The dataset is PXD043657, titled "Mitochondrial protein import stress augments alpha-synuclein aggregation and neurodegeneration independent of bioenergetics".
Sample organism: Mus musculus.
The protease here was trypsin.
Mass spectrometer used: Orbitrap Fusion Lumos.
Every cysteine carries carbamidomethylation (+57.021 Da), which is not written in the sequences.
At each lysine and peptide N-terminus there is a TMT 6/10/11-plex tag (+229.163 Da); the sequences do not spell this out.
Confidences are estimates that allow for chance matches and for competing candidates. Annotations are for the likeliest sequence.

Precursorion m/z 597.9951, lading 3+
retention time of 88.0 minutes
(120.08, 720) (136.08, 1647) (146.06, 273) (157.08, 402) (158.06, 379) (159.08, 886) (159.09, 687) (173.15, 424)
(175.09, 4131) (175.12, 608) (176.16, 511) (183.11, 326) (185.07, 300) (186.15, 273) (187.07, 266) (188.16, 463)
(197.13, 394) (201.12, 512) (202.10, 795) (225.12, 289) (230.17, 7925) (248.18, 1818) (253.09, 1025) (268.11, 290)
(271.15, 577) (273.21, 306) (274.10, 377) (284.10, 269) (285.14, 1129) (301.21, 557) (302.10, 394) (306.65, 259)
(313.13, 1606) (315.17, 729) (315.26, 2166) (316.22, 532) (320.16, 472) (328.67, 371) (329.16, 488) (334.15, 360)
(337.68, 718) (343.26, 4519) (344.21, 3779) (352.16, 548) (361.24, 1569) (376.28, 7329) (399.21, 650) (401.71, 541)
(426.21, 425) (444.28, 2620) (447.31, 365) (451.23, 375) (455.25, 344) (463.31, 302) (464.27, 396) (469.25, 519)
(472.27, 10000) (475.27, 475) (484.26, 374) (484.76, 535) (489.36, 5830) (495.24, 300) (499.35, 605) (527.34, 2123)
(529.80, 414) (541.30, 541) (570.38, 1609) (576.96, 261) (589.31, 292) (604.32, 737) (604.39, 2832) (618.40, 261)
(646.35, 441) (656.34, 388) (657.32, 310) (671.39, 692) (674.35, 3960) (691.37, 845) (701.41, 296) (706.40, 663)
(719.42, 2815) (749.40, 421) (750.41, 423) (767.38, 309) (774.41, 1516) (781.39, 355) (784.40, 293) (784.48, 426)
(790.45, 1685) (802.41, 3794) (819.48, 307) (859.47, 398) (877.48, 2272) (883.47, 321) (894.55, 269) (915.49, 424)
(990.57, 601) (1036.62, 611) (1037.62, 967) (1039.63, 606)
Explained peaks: [(376.28, "y1 +K"), (489.36, "y2 +L"), (604.39, "y3 +D"), (719.42, "y4 +D"), (790.45, "y5 +A"), (877.48, "y6 +S"), (990.57, "y7 +L"), (344.21, "b1 +N"), (472.27, "b2 +Q"), (674.35, "b3 +W[Oxidation]"), (802.41, "b4 +Q"), (915.49, "b5 +L"), (701.41, "y4-H2O"), (859.47, "y6-H2O"), (455.25, "b2-NH3"), (656.34, "b3-H2O"), (657.32, "b3-NH3"), (784.40, "b4-H2O"), (316.22, "a1"), (444.28, "a2"), (646.35, "a3"), (774.41, "a4"), (159.08, "internal-SA"), (183.11, "internal-LS-H2O"), (187.07, "internal-AD"), (201.12, "internal-LS"), (274.10, "internal-SAD"), (302.10, "internal-ADD"), (159.09, "imm. W"), (230.17, "tag ion")]
Sequence: NQW[Oxidation]QLSADDLK (90%)
Modified residues: oxidation on W3
Chemical formula: C73[13C]8H128N18[15N]2O25
Mass error: +3.7 ppm
Share of listed intensity explained: 56%
Protein: 2',3'-cyclic-nucleotide 3'-phosphodiesterase (Cnp, P16330)
Residues: 164-174
Precursor neutral mass: 1790.963 Da
Order not shown by the fragments: none